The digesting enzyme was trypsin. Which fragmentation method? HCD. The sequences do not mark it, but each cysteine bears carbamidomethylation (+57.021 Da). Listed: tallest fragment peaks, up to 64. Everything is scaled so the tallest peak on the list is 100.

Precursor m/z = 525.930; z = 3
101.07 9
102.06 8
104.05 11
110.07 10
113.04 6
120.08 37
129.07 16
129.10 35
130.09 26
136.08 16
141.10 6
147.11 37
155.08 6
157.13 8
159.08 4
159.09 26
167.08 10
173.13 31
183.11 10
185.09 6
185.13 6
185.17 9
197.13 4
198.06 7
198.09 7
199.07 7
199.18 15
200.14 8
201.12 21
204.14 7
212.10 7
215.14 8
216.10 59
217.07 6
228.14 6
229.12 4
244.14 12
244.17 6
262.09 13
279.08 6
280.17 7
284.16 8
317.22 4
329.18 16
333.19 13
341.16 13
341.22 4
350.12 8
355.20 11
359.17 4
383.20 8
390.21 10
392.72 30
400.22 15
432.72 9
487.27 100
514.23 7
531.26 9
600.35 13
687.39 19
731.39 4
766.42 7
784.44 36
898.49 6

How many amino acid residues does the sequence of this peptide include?
The peptide has 14 residues.

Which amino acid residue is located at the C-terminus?
It is lysine (K).

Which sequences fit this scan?
TNLAMM[Oxidation]NPSLPGWK
Certainty: 0.95
Runners-up: none

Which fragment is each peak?
y4 = 487.27 | b2 = 216.10 | y1 = 147.11 | y7 = 784.44 | y1-H2O = 129.10 | internal-SL-CO = 173.13 | y7++ = 392.72 | Imm-W = 159.09 | y1-NH3 = 130.09 | internal-SL = 201.12 | y6 = 687.39 | b3 = 329.18 | b4 = 400.22 | y5 = 600.35 | internal-PGW = 341.16 | internal-M[Oxidation]N = 262.09 | y2 = 333.19 | y4++ = 244.14 | internal-SLPG = 355.20 | Imm-M = 104.05 | internal-PS-H2O = 167.08 | y3 = 390.21 | internal-SL-H2O = 183.11 | b5 = 531.26 | internal-NL-CO = 200.14 | b4-NH3 = 383.20 | internal-AMM[Oxidation] = 350.12 | internal-LA-CO = 157.13 | b2-NH3 = 199.07 | b2-H2O = 198.09 | y7-H2O = 766.42 | internal-NP = 212.10 | b5-NH3 = 514.23 | internal-PG = 155.08 | internal-PS = 185.09 | internal-MM[Oxidation] = 279.08 | internal-NL = 228.14 | y8 = 898.49 | internal-LA = 185.13

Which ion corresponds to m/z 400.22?
The ion at m/z 400.22 is b4, corresponding to the first 4 residues (TNLA), charge 1+.